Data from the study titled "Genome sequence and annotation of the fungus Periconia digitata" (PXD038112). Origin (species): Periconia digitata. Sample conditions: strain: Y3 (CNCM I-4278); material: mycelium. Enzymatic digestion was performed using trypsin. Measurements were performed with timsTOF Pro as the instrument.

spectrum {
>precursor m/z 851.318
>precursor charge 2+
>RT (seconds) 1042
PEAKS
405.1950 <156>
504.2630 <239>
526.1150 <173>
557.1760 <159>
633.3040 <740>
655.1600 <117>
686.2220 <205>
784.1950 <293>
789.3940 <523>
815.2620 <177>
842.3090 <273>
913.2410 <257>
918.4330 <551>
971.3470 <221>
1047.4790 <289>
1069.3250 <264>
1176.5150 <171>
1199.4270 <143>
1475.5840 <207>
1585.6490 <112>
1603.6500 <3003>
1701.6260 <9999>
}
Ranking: {"AGS[Phospho]DDEEEGVEVEEK": "95%"}
Elemental formula: C64H101N16O36P
Calculated mass: 1700.6302 Da
Intensity explained: 82%
Bonds covered: 7 of 14
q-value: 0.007
Protein match: Ran GTPase activating protein 1 (PDIGIT_LOCUS4587, A0A9W4UC40)
Position in protein: 377-391
Species: Periconia digitata
Observed mass: 1700.621 Da
Residues the ladder does not order: A1-D5, G9-V10, E13-K15
Fragment ions: 405.1950 (y3), 504.2630 (y4), 526.1150 (b5), 557.1760 (b6-98), 633.3040 (y5), 655.1600 (b6), 686.2220 (b7-98), 784.1950 (b7), 789.3940 (y7), 815.2620 (b8-98), 842.3090 (parent-18^2), 913.2410 (b8), 918.4330 (y8), 971.3470 (b10-98), 1047.4790 (y9), 1069.3250 (b10), 1176.5150 (y10), 1475.5840 (y13-98), 1701.6260 (parent)